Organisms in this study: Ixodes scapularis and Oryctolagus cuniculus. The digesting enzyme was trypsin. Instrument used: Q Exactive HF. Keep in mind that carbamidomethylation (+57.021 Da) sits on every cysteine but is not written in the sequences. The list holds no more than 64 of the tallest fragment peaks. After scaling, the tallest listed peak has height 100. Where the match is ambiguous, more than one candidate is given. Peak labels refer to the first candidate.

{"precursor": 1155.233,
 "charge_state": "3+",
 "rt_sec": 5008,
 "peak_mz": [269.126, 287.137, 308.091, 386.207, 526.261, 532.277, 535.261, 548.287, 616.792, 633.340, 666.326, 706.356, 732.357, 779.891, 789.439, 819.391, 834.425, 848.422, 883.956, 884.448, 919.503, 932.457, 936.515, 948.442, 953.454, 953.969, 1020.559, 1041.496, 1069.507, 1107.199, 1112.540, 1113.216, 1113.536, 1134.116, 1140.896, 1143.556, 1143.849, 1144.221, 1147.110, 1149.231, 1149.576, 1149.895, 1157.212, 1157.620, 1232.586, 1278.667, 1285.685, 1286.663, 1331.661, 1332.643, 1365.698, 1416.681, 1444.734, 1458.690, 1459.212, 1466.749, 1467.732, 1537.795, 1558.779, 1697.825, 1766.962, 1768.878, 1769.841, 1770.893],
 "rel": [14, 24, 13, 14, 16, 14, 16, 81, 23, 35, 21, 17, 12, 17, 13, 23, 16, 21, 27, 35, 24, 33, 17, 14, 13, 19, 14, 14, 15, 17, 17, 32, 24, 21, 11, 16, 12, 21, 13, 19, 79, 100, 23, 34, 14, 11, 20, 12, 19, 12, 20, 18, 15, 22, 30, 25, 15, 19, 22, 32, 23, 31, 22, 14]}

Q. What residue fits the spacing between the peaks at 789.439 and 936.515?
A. The spacing comes out at 147.076. That corresponds to phenylalanine (F), residue mass 147.068.

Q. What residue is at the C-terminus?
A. K, that is, lysine.

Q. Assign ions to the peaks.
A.
ion	m/z
y6	633.340
y7 +R	789.439
y8 +F	936.515
y11 +ENV	1278.667
y12 +S	1365.698
y13 +T	1466.749
y14 +A	1537.795
y15 +C	1697.825
y16 +A	1768.878
y17²⁺ +H	953.454
y26²⁺	1458.690
b4	548.287
b6 +GT	706.356
b8 +PE	932.457
b9 +H	1069.507
b9²⁺	535.261
b10 +Y	1232.586
b10²⁺	616.792
b11 +V	1331.661
b11²⁺	666.326
b12 +I	1444.734
b13 +N	1558.779
b13²⁺	779.891
b14²⁺ +H	848.422
b9-H2O²⁺	526.261
b18-NH3²⁺	1041.496
prec-H2O³⁺	1149.231

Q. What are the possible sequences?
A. YRLDGTPEHYVINHACATSENVFRPFGQGK
How sure: 99%
Lower-ranked matches: nothing close

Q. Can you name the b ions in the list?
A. b4, b6, b8, b9, b10, b11, b12, b13 and b14.

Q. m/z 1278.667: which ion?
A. That's y11 at m/z 1278.667, in other words the last 11 residues (ENVFRPFGQGK), charge 1+.